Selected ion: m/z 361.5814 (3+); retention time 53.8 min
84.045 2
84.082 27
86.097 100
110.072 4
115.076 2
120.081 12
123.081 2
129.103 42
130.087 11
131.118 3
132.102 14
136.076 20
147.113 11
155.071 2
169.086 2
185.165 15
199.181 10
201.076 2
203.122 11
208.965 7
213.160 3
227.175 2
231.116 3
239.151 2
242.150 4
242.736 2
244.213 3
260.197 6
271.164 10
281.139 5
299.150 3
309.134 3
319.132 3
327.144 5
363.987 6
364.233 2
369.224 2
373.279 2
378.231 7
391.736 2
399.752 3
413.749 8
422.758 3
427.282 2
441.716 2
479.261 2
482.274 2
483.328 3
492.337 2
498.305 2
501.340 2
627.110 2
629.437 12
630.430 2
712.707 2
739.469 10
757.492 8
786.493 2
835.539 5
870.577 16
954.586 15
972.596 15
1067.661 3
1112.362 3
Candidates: {"VLLQKQILK": "very high, 99%"}
Modified residues: none
Chemical formula: C51H95N13O12
Theoretical neutral mass: 1081.7223 Da
Precursor mass error: +0.1 ppm
Matched intensity: 54%
Protein match: Importin-8 (IPO8, O15397)
Protein's organism: Homo sapiens
Neutral mass: 1081.722 Da
Peaks accounted for: 84.045 (imm(Q-NH3)) | 84.082 (imm(K-NH3)) | 86.097 (imm(L/I)) | 129.103 (y1-H2O) | 130.087 (y1-NH3) | 147.113 (y1) | 185.165 (a2) | 213.160 (b2) | 260.197 (y2) | 373.279 (y3) | 427.282 (y7-NH3(2+)) | 483.328 (y4-H2O) | 492.337 (y8(2+)) | 498.305 (internal LQKQ) | 501.340 (y4) | 629.437 (y5) | 757.492 (y6) | 870.577 (y7)

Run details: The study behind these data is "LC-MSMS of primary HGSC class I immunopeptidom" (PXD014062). Sampled organism(s): Homo sapiens. The sample: material: ovarian tumor tissue; clinical group: high-grade serous ovarian carcinoma; extract: MHC class I immunoprecipitated peptides (W6/32). Peptides analyzed as is, no protease digest. MS used: Q Exactive HF.